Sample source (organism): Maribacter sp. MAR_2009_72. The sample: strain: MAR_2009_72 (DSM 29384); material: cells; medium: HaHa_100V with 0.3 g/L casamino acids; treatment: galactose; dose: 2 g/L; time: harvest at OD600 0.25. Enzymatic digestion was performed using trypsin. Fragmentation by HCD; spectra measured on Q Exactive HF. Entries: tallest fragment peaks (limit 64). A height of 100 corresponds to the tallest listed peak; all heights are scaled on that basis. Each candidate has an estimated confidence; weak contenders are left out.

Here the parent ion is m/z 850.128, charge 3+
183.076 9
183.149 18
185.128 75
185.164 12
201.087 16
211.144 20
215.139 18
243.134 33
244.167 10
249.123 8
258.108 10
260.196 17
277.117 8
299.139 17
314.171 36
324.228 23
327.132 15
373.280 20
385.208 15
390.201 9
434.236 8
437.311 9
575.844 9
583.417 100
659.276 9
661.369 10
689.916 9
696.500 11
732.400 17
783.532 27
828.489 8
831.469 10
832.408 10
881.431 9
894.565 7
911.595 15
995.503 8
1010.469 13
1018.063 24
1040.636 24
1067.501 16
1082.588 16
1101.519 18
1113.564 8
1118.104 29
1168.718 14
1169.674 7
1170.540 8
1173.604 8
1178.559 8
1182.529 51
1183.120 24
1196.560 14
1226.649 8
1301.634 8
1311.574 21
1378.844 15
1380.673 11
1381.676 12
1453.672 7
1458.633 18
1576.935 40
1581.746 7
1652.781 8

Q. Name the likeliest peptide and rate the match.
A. ALEAEGYTHPTPIQEQSIPILLK
Conf.: 0.99

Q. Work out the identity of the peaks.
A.
y5: 583.417
b2: 185.128
y14: 1576.935
b3: 314.171
internal-LE: 243.134
y20²⁺: 1118.104
y7: 783.532
y9: 1040.636
y18²⁺: 1018.063
internal-IPI: 324.228
internal-PI: 211.144
y3: 373.280
internal-PI-CO: 183.149
internal-LE-CO: 215.139
y2: 260.196
internal-EA: 201.087
y19²⁺: 1082.588
y8: 911.595
b4: 385.208
b13 M+1: 1381.676
y6: 696.500
b13: 1380.673
internal-QE: 258.108
y12²⁺: 689.916
internal-EA-H2O: 183.076
y10-H2O²⁺: 575.844
internal-IPIL: 437.311
b11: 1170.540
y8-NH3: 894.565